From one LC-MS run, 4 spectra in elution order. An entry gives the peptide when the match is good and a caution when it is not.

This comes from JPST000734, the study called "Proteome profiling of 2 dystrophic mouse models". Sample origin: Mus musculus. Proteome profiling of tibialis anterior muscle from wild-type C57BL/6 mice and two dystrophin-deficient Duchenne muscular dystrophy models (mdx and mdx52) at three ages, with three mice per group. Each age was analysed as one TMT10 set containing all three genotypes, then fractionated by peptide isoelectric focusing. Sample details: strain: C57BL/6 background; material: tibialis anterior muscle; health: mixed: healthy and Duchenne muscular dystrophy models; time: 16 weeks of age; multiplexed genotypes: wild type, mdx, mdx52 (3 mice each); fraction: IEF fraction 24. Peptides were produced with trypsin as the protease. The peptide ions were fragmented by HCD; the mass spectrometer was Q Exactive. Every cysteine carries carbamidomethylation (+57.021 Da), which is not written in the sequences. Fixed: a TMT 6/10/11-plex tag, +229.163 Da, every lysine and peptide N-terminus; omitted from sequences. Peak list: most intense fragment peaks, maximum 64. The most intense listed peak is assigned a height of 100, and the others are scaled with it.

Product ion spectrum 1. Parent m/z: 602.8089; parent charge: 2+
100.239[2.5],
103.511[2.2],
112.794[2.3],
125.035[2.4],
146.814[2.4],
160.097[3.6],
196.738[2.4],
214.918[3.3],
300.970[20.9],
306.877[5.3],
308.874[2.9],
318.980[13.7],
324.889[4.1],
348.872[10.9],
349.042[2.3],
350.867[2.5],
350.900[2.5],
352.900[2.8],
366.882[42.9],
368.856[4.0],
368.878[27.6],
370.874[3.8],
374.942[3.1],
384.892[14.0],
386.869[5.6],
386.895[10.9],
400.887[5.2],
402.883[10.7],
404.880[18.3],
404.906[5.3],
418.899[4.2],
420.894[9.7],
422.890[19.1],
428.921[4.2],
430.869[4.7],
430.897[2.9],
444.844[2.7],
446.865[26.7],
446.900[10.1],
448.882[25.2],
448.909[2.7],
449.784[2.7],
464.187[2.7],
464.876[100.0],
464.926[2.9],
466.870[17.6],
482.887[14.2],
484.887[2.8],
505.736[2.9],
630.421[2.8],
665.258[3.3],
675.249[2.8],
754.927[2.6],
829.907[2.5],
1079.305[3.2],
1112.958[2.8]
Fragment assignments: no assignments
Interpretation: no reliable match
Neutral mass: 1203.603 Da

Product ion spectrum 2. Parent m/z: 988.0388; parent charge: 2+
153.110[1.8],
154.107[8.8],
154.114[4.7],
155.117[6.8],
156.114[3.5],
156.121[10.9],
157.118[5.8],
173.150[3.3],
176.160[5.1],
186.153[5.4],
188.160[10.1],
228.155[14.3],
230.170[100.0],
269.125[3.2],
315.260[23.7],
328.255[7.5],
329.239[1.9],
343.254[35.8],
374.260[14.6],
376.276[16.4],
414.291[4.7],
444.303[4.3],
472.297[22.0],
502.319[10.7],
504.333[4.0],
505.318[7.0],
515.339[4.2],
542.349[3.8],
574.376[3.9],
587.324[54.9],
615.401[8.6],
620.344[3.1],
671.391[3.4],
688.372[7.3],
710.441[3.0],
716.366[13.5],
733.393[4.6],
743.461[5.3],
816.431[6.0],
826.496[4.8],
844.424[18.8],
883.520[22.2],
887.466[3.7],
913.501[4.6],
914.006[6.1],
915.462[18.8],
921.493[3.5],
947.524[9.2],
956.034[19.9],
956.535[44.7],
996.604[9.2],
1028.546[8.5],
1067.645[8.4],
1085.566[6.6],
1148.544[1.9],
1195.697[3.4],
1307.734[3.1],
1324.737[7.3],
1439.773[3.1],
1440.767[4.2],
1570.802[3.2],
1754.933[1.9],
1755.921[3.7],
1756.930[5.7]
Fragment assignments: no assignments
Interpretation: no confident match
Neutral mass: 1974.063 Da

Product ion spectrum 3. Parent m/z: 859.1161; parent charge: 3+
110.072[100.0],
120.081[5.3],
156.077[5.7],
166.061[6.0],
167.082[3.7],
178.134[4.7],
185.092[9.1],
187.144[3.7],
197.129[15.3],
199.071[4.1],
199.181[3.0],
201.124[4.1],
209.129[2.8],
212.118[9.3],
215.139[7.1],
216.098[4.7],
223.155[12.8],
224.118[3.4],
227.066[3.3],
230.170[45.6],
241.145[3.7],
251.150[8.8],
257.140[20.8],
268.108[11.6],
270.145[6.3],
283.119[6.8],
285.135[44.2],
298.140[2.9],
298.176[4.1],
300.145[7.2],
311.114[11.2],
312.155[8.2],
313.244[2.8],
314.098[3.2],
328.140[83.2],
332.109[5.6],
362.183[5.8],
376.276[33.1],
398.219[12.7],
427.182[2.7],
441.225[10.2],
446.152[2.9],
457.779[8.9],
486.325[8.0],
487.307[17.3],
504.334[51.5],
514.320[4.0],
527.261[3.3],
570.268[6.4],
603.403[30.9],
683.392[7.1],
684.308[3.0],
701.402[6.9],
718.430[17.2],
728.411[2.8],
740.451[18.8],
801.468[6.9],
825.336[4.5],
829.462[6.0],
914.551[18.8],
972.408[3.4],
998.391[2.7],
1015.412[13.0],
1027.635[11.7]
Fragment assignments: no assignments
Interpretation: unassigned
Neutral mass: 2574.326 Da

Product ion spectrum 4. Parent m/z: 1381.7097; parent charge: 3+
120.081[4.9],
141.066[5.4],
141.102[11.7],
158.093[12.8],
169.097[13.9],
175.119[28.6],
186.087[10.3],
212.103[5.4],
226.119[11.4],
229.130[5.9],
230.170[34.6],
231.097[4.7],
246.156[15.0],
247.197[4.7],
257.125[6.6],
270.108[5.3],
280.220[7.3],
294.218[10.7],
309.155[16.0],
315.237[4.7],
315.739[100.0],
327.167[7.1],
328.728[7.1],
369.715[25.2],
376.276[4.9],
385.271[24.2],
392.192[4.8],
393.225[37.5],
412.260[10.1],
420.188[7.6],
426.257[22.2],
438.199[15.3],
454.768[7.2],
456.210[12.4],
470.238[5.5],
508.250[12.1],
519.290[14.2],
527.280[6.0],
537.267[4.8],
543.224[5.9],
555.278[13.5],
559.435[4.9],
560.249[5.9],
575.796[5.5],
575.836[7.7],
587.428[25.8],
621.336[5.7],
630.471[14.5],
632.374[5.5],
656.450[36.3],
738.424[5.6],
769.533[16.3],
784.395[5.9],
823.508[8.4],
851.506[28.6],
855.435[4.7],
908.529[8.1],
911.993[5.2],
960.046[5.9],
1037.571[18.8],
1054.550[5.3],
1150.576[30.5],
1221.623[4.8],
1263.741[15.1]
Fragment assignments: no assignments
Interpretation: no reliable match
Neutral mass: 4142.107 Da